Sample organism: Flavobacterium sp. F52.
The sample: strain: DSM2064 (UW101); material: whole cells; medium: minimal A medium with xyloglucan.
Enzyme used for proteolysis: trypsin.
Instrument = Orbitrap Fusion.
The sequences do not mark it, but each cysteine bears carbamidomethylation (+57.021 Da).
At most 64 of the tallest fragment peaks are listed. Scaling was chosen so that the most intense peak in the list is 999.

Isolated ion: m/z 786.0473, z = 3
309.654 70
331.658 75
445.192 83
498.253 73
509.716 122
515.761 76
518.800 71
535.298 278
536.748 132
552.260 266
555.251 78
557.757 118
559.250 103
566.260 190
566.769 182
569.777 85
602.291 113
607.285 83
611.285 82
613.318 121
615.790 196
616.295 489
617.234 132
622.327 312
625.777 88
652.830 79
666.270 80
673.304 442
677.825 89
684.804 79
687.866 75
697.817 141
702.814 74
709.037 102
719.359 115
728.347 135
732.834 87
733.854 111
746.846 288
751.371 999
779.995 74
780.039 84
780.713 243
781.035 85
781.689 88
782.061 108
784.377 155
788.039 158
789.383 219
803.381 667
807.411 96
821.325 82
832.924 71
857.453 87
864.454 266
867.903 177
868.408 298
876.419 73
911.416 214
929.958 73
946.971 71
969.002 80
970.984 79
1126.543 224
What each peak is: 445.19 b8²⁺, 509.72 b9²⁺, 535.30 y4, 566.26 b10²⁺, 607.29 b11-NH3²⁺, 613.32 y10²⁺, 615.79 b11²⁺, 622.33 y5, 673.30 b12²⁺, 746.85 b13²⁺, 751.37 y6, 780.04 parent-H2O³⁺, 803.38 b14²⁺, 864.45 y7, 867.90 b15²⁺, 868.41 b15²⁺ iso1, 911.42 b16²⁺, 1126.54 y9
First choice: SDAKEKDDELVDFLESFNVR
Chance of being right: 0.90
Formula: C102H158N26O38
Theoretical neutral mass: 2355.1230 Da
Error: -1.3 ppm
Bond coverage: 9 of 19
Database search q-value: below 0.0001
Order not fixed by the main ion series: S1-D8, F17-R20